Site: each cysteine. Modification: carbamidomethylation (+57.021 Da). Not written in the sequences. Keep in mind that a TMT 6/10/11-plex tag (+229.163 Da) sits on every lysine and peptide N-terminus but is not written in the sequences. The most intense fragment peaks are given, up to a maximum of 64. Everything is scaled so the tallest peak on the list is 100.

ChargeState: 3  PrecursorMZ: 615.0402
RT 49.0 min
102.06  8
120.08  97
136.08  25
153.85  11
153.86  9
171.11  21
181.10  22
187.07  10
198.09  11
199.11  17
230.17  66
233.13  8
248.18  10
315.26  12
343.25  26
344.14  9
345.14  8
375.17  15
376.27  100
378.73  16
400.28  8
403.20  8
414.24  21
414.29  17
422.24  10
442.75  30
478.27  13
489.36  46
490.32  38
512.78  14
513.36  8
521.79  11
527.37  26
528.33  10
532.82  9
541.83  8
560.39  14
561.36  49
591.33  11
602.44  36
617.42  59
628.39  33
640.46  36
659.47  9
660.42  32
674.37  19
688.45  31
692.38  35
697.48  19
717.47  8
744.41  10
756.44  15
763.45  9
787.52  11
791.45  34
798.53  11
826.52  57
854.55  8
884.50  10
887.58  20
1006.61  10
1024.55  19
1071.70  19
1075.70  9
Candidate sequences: {"ALNIDAGASLAGALK": 0.98}
Modifications: only the fixed ones; Molecular formula: C76[13C]8H145N19[15N]2O24; Intensity explained: 27%; Bonds covered: 9 of 14; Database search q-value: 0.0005; Order not shown by the fragments: A1-L2, I4-D5, A6-G7, A8-L10
Annotation: 376.27 [y1]; 230.17 [intact tag]; 617.42 [y4]; 489.36 [y2]; 688.45 [y5]; 1024.55 [b9-H2O]; 414.29 [b2]; 756.44 [b5]; 560.39 [y3]; 528.33 [b3]; 884.50 [b7]

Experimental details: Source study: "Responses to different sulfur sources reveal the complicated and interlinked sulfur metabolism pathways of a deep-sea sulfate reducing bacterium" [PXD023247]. Species of origin: Oceanidesulfovibrio marinus. Conditions of this sample: run type: fraction series; strain: CS1; material: cells. Cleaved with trypsin. How were the spectra acquired? On Q Exactive Plus, using HCD.